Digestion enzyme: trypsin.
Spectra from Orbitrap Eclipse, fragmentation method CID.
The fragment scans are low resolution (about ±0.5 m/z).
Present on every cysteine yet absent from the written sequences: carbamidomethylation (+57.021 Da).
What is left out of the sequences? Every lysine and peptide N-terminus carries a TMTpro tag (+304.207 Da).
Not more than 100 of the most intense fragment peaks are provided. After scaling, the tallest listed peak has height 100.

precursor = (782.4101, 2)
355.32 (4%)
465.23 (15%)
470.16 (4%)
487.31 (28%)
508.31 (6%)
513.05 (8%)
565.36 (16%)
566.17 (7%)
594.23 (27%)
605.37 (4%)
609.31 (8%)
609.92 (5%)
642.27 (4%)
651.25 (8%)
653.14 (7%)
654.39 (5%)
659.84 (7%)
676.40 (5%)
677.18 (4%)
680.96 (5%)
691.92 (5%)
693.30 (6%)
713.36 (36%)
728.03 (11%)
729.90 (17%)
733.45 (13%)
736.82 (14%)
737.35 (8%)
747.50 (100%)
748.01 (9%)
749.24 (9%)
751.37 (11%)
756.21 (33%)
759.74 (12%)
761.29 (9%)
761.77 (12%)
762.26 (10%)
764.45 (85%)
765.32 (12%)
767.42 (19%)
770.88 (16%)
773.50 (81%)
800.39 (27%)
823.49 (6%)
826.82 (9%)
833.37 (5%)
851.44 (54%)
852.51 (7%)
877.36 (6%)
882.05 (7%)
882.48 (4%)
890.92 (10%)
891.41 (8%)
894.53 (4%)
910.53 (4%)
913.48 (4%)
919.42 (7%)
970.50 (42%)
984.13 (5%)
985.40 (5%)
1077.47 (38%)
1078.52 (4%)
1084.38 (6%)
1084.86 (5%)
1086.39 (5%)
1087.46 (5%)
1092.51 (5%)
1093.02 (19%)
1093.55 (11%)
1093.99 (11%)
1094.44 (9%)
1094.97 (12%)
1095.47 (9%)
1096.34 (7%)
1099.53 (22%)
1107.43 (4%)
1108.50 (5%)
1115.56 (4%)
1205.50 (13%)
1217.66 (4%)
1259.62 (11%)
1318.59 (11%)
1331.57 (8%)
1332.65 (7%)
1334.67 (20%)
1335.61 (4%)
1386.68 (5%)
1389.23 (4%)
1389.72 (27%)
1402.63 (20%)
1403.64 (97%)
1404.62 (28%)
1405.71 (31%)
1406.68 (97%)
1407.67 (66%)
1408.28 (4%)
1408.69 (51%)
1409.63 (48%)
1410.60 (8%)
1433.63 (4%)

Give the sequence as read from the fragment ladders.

A precursor at m/z 782.4101 with charge 2+ means a neutral mass of 1562.806 Da.

The y ladder begins at 19.018 (water plus a proton) and is read from the C-terminus:
y? 487.31: +468.29 = residues left unassigned
y? 713.36: +226.05 = tentatively E + P, or L/I + L/I, order unknown
y? 800.39: +87.03 = S
y? 913.48: +113.09 = L/I
y? 970.50: +57.02 = G
y? 1099.53: +129.03 = E
From the final y ion to the full peptide (MH+): 464.28 = C(+57.02) with the terminal +304.21

b ladder (N-terminus first), start = proton (1.007):
b1 465.23: +464.22 = C(+57.02) with the terminal +304.21
b2 594.23: +129.00 = E
b3 651.25: +57.02 = G
b4 764.45: +113.20 = L/I
b5 851.44: +86.99 = S
b7 1077.47: +226.03 = tentatively E + P, or L/I + L/I, order unknown
b8 1205.50: +128.03 = Q
b9 1318.59: +113.09 = L/I
b10 1389.72: +71.13 = A
Between the last b ion and the whole peptide (MH+ - H2O): 156.08 = R

Combined: CEGLS[gap 226.03]QLAR. These steps give only the mass of each gap. Read L as L or I.

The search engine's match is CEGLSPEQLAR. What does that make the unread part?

PE weighs 226.095, for the gap of 226.03.
Total: 1562.805 Da calculated, 1562.806 Da from the precursor.

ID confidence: 99%
Identified fragments: 487.31 = y4, 713.36 = y6, 800.39 = y7, 913.48 = y8, 970.50 = y9, 1099.53 = y10, 465.23 = b1, 594.23 = b2, 651.25 = b3, 764.45 = b4, 851.44 = b5, 1077.47 = b7, 1205.50 = b8, 1318.59 = b9, 1389.72 = b10, 470.16 = y4-17, 833.37 = b5-18, 773.50 = precursor-18^2, 765.32 = b4 isotope, 852.51 = b5 isotope, 1078.52 = b7 isotope